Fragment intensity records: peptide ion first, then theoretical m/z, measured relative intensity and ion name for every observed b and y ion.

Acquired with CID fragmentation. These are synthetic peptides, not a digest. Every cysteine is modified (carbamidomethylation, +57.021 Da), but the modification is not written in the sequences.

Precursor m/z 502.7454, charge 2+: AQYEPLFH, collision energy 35
156.077 | 0.08 y1
200.103 | 0.34 b2
303.145 | 0.02 y2
363.166 | 0.11 b3
403.198 | 0.04 y6(2+)
416.229 | 0.04 y3
467.227 | 0.07 y7(2+)
492.209 | 0.15 b4
513.282 | 0.22 y4
642.325 | 0.17 y5
702.346 | 0.01 b6
805.388 | 1.00 y6
849.414 | 0.04 b7

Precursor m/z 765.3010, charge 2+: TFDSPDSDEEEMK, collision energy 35
249.123 | 0.12 b2
278.153 | 0.05 y2
364.150 | 0.14 b3
390.658 | 0.02 y6(2+)
407.196 | 0.08 y3
434.174 | 0.04 y7(2+)
451.182 | 0.20 b4
491.687 | 0.04 y8(2+)
536.238 | 0.07 y4
540.214 | 0.18 y9(2+)
548.235 | 0.02 b5
583.730 | 0.10 y10(2+)
641.243 | 0.10 y11(2+)
663.262 | 0.05 b6
665.281 | 0.10 y5
714.777 | 0.05 y12(2+)
750.294 | 0.07 b7
780.308 | 0.06 y6
865.321 | 0.02 b8
867.340 | 0.11 y7
982.367 | 0.06 y8
994.364 | 0.04 b9
1079.420 | 1.00 y9
1123.406 | 0.02 b10
1166.452 | 0.38 y10
1252.449 | 0.06 b11
1281.479 | 0.73 y11
1383.489 | 0.06 b12

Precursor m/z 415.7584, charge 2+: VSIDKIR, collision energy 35
175.119 | 0.09 y1
187.108 | 0.11 b2
266.166 | 0.02 y4(2+)
288.203 | 0.08 y2
322.708 | 0.55 y5(2+)
366.224 | 1.00 y6(2+)
531.325 | 0.43 y4
543.314 | 0.01 b5
644.409 | 0.36 y5
656.398 | 0.04 b6
731.441 | 0.13 y6

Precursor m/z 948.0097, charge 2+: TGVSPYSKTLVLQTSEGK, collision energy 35
333.177 | 0.04 y3
345.177 | 0.04 b4
420.209 | 0.14 y4
442.230 | 0.04 b5
521.257 | 0.27 y5
567.314 | 0.02 b11(2+)
602.351 | 0.01 y11(2+)
605.293 | 0.06 b6
623.856 | 0.01 b12(2+)
645.867 | 0.06 y12(2+)
649.315 | 0.23 y6
687.885 | 0.03 b13(2+)
692.325 | 0.07 b7
727.398 | 0.07 y13(2+)
738.409 | 0.04 b14(2+)
762.399 | 0.85 y7
775.925 | 1.00 y14(2+)
781.925 | 0.02 b15(2+)
819.441 | 0.79 y15(2+)
820.420 | 0.18 b8
861.468 | 0.41 y8
868.975 | 0.09 y16(2+)
874.957 | 0.03 b17(2+)
897.486 | 0.10 y17(2+)
921.468 | 0.15 b9
974.552 | 0.26 y9
1034.552 | 0.20 b10
1075.599 | 0.69 y10
1133.620 | 0.56 b11
1203.694 | 0.29 y11
1246.704 | 0.31 b12
1290.726 | 0.32 y12
1374.763 | 0.19 b13
1453.790 | 0.08 y13
1475.810 | 0.08 b14
1550.842 | 0.42 y14
1562.842 | 0.03 b15
1637.875 | 0.08 y15
1691.885 | 0.09 b16
1748.906 | 0.01 b17

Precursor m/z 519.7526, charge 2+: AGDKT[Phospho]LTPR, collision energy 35
175.119 | 0.15 y1
244.093 | 0.11 b3
272.172 | 1.00 y2
277.105 | 0.12 b5(2+)
372.188 | 0.33 b4
373.219 | 0.51 y3
384.170 | 0.06 b7(2+)
398.210 | 0.24 y6(2+)
432.697 | 0.28 b8(2+)
455.723 | 0.31 y7(2+)
484.234 | 0.21 y8(2+)
486.303 | 0.45 y4
553.202 | 0.05 b5
666.286 | 0.11 b6
667.317 | 0.10 y5
767.333 | 0.52 b7
795.412 | 0.03 y6
864.386 | 0.02 b8
910.439 | 0.05 y7

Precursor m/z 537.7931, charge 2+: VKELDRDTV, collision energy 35
219.134 | 0.09 y2
228.171 | 0.13 b2
245.635 | 0.01 y4(2+)
293.166 | 0.03 b5(2+)
303.148 | 0.03 y5(2+)
334.161 | 0.03 y3
357.213 | 0.15 b3
359.690 | 0.02 y6(2+)
371.216 | 0.10 b6(2+)
428.730 | 0.23 b7(2+)
470.297 | 0.28 b4
479.254 | 0.91 b8(2+)
488.259 | 0.76 y8(2+)
490.262 | 0.28 y4
585.324 | 0.16 b5
605.289 | 0.16 y5
718.373 | 0.30 y6
741.425 | 0.11 b6
847.416 | 1.00 y7
856.452 | 0.08 b7
957.500 | 0.11 b8
975.511 | 0.09 y8

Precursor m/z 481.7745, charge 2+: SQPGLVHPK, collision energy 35
216.098 | 0.35 b2
244.166 | 0.05 y2
374.229 | 0.69 y7(2+)
381.224 | 0.02 y3
582.325 | 0.01 b6
593.377 | 0.01 y5
650.398 | 0.02 y6
719.383 | 0.04 b7
747.451 | 1.00 y7

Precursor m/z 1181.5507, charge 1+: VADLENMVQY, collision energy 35
399.224 | 0.02 b4
409.208 | 0.01 y3
528.266 | 0.05 b5
540.249 | 0.01 y4
642.309 | 0.09 b6
654.292 | 0.05 y5
773.350 | 0.43 b7
783.334 | 0.04 y6
872.418 | 1.00 b8
896.418 | 0.03 y7
1000.477 | 0.81 b9
1011.445 | 0.02 y8

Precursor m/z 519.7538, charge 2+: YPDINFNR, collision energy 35
261.123 | 0.07 b2
275.640 | 0.02 y4(2+)
289.162 | 0.03 y2
376.150 | 0.08 b3
436.230 | 0.07 y3
438.222 | 1.00 y7(2+)
489.234 | 0.07 b4
550.273 | 0.26 y4
603.277 | 0.02 b5
663.357 | 0.12 y5
778.384 | 0.34 y6
875.437 | 0.11 y7

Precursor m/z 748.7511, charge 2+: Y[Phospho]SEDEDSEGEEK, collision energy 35
276.155 | 0.18 y2
331.069 | 0.68 b2
339.651 | 0.02 y6(2+)
405.198 | 0.02 y3
460.112 | 0.17 b3
462.219 | 0.69 y4
519.199 | 0.02 y9(2+)
575.138 | 0.33 b4
583.720 | 0.05 y10(2+)
591.262 | 0.24 y5
627.236 | 0.10 y11(2+)
678.294 | 0.61 y6
704.181 | 0.51 b5
793.321 | 1.00 y7
819.208 | 0.22 b6
906.240 | 0.12 b7
922.364 | 0.68 y8
1035.283 | 0.33 b8
1037.391 | 0.86 y9
1092.304 | 0.06 b9
1166.433 | 0.37 y10
1221.347 | 0.22 b10
1253.465 | 0.07 y11
1350.389 | 0.17 b11